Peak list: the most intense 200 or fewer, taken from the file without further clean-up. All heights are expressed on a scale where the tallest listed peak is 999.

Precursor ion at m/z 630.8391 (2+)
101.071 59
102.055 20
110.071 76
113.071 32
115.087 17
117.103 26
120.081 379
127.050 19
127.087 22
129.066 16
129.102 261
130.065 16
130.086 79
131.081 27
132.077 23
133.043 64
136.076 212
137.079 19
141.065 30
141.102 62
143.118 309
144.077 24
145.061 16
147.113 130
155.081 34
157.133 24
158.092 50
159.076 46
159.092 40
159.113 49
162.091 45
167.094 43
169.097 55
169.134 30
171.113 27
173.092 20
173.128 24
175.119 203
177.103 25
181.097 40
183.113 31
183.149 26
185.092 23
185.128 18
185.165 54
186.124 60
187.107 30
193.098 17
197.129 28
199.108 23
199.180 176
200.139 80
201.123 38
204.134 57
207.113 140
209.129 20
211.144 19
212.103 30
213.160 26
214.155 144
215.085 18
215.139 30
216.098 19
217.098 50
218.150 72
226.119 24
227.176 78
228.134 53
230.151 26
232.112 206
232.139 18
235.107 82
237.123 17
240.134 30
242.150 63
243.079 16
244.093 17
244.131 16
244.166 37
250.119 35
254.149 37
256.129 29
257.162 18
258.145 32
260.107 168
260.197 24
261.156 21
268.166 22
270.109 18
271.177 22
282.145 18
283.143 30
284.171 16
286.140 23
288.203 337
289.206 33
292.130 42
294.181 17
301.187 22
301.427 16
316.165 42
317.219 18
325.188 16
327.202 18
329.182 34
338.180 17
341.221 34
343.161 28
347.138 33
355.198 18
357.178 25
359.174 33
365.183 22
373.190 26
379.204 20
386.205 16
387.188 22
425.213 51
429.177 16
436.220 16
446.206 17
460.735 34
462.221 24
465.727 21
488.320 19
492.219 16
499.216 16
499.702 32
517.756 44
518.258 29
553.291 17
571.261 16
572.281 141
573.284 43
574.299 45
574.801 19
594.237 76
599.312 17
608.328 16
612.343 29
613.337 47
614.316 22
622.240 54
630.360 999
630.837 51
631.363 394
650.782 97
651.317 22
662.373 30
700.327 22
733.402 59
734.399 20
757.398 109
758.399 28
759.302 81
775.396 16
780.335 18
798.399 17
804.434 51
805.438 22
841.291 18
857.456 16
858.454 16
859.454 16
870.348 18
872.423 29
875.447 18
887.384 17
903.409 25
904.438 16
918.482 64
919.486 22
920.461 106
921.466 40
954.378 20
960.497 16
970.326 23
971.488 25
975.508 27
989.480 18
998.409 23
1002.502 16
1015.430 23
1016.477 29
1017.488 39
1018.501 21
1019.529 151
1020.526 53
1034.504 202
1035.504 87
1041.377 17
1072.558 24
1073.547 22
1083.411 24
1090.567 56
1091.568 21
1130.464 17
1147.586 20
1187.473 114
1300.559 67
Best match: LLNYK(+57.02)FSYR
How sure: very likely
Formula: C60H89N15O15
Precursor error: -2.1 ppm
From protein: Phospholipase A2 (PLA2G2A, A0A9L0RFD9)
Protein positions: 179-187
Protein's organism: Equus caballus
Residues the ladder does not order: none
Assignments: 175.119 = y1, 338.180 = y2, 425.213 = y3, 572.281 = y4, 757.398 = y5, 379.204 = y5++, 920.461 = y6, 460.735 = y6++, 1034.504 = y7, 517.756 = y7++, 1147.586 = y8, 574.299 = y8++, 227.176 = b2, 341.221 = b3, 158.092 = y1-NH3, 1017.488 = y7-NH3, 199.180 = a2, 630.837 = p++, 120.081 = imm. F, 136.076 = imm. Y, 137.079 = imm. Y isotope, 518.258 = y7++ isotope, 573.284 = y4 isotope, 574.801 = y8++ isotope, 758.399 = y5 isotope, 921.466 = y6 isotope, 1035.504 = y7 isotope

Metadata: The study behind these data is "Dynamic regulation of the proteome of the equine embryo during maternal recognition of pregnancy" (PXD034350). The biological material was derived from Equus caballus. Conditions of this sample: material: embryo (conceptus). Protease: trypsin. MS/MS on Q Exactive HF, fragmentation by HCD.